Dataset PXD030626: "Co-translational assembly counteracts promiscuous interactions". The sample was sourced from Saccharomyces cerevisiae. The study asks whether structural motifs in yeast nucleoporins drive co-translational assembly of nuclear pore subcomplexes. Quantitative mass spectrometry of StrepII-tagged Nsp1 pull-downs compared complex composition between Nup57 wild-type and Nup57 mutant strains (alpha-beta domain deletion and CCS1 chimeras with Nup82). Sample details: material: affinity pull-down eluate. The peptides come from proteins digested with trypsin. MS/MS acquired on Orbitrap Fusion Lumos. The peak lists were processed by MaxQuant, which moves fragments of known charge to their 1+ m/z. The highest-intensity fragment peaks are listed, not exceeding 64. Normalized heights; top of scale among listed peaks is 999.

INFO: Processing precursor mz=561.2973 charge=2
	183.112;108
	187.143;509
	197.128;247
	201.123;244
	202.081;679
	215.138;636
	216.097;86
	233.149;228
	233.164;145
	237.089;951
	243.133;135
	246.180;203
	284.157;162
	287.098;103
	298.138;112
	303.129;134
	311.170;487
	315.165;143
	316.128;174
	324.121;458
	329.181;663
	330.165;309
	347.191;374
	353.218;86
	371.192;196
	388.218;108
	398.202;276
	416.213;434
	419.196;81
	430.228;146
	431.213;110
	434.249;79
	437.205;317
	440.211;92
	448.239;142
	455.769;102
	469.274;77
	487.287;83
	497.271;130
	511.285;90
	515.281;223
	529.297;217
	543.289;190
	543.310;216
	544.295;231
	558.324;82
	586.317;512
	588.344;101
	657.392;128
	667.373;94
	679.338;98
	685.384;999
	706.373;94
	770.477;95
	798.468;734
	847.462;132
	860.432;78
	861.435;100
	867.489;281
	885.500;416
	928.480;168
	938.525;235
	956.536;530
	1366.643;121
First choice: KGESIAVLSAM(ox)
Estimated probability: 99%
Mods: oxidation on M11
Calculated mass: 1120.5798 Da
Precursor error: +0.2 ppm
Explained intensity: 47%
Bonds covered: 7 of 10
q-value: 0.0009
Protein: Pyruvate carboxylase 2 (PYC2, P32327)
Position in protein: 1125-1135
Precursor neutral mass: 1120.580 Da
Peptide ends: one end was not made by the enzyme
Residues the ladder does not order: K1-E3, S4-I5
Fragment ions: 685.384 [b7], 237.089 [y2], 798.468 [b8], 956.536 [b10], 586.317 [b6], 324.121 [y3], 885.500 [b9], 437.205 [y4], 330.165 [internal-ESI], 867.489 [b9-H2O], 938.525 [b10-H2O], 515.281 [b5], 529.297 [precursor-CH4SO^2], 543.310 [y6-CH4SO], 315.165 [b3], 497.271 [b5-H2O], 657.392 [a7], 298.138 [b3-NH3], 770.477 [a8], 667.373 [b7-H2O], 487.287 [a5], 558.324 [a6], 419.196 [y4-H2O], 434.249 [b9-H2O^2]